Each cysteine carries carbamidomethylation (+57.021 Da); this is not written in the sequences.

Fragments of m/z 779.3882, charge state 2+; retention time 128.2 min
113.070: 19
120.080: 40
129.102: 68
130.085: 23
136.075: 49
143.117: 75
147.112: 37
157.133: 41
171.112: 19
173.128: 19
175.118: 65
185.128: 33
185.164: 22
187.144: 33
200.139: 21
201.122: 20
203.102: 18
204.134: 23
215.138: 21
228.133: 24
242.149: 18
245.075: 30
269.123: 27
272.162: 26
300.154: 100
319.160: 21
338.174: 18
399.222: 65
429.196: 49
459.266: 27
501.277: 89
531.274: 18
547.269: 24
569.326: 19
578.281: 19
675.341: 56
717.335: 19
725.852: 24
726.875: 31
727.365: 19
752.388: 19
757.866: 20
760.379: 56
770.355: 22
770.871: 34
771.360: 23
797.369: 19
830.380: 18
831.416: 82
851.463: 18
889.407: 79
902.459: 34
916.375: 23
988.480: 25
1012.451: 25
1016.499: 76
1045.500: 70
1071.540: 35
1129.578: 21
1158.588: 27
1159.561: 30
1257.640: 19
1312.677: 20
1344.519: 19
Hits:
* AIDEINAAGGVEVDGK (0.99)
Molecular formula: C65H108N18O26
Theoretical neutral mass: 1556.7682 Da
Termini: one end was not made by the enzyme
Residues the ladder does not order: A1-I2, G9-V11, E12-V13
Assignments: y1-H2O = 129.10; y1-NH3 = 130.09; y1 = 147.11; a2 = 157.13; b2 = 185.13; y2 = 204.13; a3 = 272.16; b3 = 300.15; y3 = 319.16; b4 = 429.20; y5 = 547.27; b7 = 727.37; y8 = 760.38; precursor-NH3++ = 770.87; y9 = 831.42; y10 = 902.46; y11 = 1016.50; y12 = 1129.58

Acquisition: Recorded for this sample: organism: Synechococcus; treatment: cyanophage infection. Proteolysis: trypsin. Acquisition: HCD on Q Exactive.